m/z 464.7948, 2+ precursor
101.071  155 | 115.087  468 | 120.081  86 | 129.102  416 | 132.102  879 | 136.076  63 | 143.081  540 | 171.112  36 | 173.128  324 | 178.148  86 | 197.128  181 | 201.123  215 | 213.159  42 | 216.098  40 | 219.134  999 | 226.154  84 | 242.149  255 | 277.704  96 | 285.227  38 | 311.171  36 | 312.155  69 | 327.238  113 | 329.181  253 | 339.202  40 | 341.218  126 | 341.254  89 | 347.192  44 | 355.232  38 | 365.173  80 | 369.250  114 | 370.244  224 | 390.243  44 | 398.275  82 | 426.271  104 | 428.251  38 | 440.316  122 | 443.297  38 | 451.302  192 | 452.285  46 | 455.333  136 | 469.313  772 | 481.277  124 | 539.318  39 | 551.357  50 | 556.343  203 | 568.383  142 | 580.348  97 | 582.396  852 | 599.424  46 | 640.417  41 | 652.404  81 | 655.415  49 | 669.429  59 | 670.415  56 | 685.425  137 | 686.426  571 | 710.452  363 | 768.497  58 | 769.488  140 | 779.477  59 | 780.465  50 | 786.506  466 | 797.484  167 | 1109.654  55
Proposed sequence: AAVKVIQSL
Confidence: 0.99
Modified residues: none
Chemical formula: C42H77N11O12
Theoretical neutral mass: 927.5753 Da
Mass error: -0.3 ppm
Intensity explained: 68%
Bonds covered: 7 of 8
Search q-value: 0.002
From protein: Acyl-CoA-binding domain-containing protein 5 (ACBD5, Q5T8D3)
Position in protein: 47-55
Taxon: Homo sapiens
Stretches of unproven order: none
Interpreted peaks:
101.071  155 <immonium Q> | 115.087  468 <a2> | 120.081  86 <?> | 129.102  416 <?> | 132.102  879 <y1> | 136.076  63 <?> | 143.081  540 <b2> | 171.112  36 <int AV> | 173.128  324 <?> | 178.148  86 <?> | 197.128  181 <?> | 201.123  215 <y2-H2O> | 213.159  42 <int VI> | 216.098  40 <int QS> | 219.134  999 <y2> | 226.154  84 <b5-H2O++> | 242.149  255 <b3> | 277.704  96 <?> | 285.227  38 <?> | 311.171  36 <?> | 312.155  69 <?> | 327.238  113 <int VKV> | 329.181  253 <y3-H2O> | 339.202  40 <?> | 341.218  126 <int VIQ> | 341.254  89 <int KVI> | 347.192  44 <y3> | 355.232  38 <?> | 365.173  80 <?> | 369.250  114 <?> | 370.244  224 <b4> | 390.243  44 <b8-H2O++> | 398.275  82 <int AVKV> | 426.271  104 <?> | 428.251  38 <int VIQS> | 440.316  122 <?> | 443.297  38 <?> | 451.302  192 <b5-H2O> | 452.285  46 <b5-NH3> | 455.333  136 <?> | 469.313  772 <b5> | 481.277  124 <?> | 539.318  39 <?> | 551.357  50 <?> | 556.343  203 <?> | 568.383  142 <?> | 580.348  97 <?> | 582.396  852 <b6> | 599.424  46 <?> | 640.417  41 <?> | 652.404  81 <?> | 655.415  49 <?> | 669.429  59 <y6-H2O> | 670.415  56 <y6-NH3> | 685.425  137 <?> | 686.426  571 <?> | 710.452  363 <b7> | 768.497  58 <y7-H2O> | 769.488  140 <y7-NH3> | 779.477  59 <b8-H2O> | 780.465  50 <b8-NH3> | 786.506  466 <y7> | 797.484  167 <b8> | 1109.654  55 <?>

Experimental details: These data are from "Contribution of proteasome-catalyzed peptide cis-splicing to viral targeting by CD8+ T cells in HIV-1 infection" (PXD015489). Organism of origin: Homo sapiens. Conditions of this sample: strain: CD4.221 HLA-C*03:03 transfectant; material: B cell line cells; treatment: HIV-1 NL4-3 infection; extract: HLA class I-bound peptides (W6/32 immunoprecipitation). Digestion protocol: none (no protease). Recorded on Orbitrap Fusion Lumos.